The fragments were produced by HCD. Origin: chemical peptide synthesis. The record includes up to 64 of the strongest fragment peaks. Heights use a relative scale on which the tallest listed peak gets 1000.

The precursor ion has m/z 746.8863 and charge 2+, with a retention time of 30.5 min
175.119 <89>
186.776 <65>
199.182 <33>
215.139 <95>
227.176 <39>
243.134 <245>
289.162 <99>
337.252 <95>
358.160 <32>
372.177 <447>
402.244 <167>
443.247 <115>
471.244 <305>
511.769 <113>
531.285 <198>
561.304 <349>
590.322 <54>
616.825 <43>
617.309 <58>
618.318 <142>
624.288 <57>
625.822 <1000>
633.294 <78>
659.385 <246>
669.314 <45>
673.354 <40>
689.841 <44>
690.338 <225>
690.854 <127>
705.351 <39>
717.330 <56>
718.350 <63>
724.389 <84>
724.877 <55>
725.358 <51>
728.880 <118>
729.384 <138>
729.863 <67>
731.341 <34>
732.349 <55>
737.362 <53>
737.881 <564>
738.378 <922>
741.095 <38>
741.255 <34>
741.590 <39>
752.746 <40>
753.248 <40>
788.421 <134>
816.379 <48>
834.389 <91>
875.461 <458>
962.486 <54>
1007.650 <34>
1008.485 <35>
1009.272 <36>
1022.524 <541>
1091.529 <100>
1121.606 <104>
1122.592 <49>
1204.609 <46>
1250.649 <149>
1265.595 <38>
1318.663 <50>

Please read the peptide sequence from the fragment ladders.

The 2+ precursor ion, m/z 746.8863, has neutral mass 1491.758 Da.

y series, reading in from the C-terminus, initial value water plus a proton (19.018):
y1 175.119: +156.101 = R
y2 289.162: +114.043 = N
y3 402.244: +113.082 = L/I
y4 531.285: +129.041 = E
y5 659.385: +128.100 = K
y6 788.421: +129.036 = E
y7 875.461: +87.040 = S
y8 1022.524: +147.063 = F
y9 1121.606: +99.082 = V
y10 1250.649: +129.043 = E
Delta (MH+ - last y): 242.12 = possibly E + L/I, or N + Q

b ladder, starting at 1.007 for a proton, read from the N-terminus:
b2 243.134: +242.127 = possibly E + L/I, or K + N
b3 372.177: +129.043 = E
b4 471.244: +99.067 = V
b5 618.318: +147.074 = F
b6 705.351: +87.033 = S
b7 834.389: +129.038 = E
b8 962.486: +128.097 = K
b9 1091.529: +129.043 = E
b10 1204.609: +113.080 = L/I
b11 1318.663: +114.054 = N
(MH+ - H2O) less the final b ion: 156.09 = R

Result: <242.127>EVFSEKELNR, incomplete where a mass is shown. L is written for L/I.

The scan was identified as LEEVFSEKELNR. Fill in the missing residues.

LE accounts for the 242.127 gap (calc. 242.127).
The peptide's calculated mass is 1491.757 Da.

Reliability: 0.99
Assigned peaks:
- y1, 175.119
- a2, 215.139
- b2, 243.134
- y2, 289.162
- internal-EEV, 358.160
- b3, 372.177
- y3, 402.244
- a4, 443.247
- b4, 471.244
- y8++, 511.769
- y4, 531.285
- y9++, 561.304
- a5, 590.322
- y10-H2O++, 616.825
- y10-NH3++, 617.309
- b5, 618.318
- y10++, 625.822
- y5, 659.385
- y11++, 690.338
- b6, 705.351
- p-H2O++, 737.881
- p-NH3++, 738.378
- y6, 788.421
- b7-H2O, 816.379
- b7, 834.389
- y7, 875.461
- b8, 962.486
- y8, 1022.524
- b9, 1091.529
- y9, 1121.606
- b10, 1204.609
- y10, 1250.649
- b11, 1318.663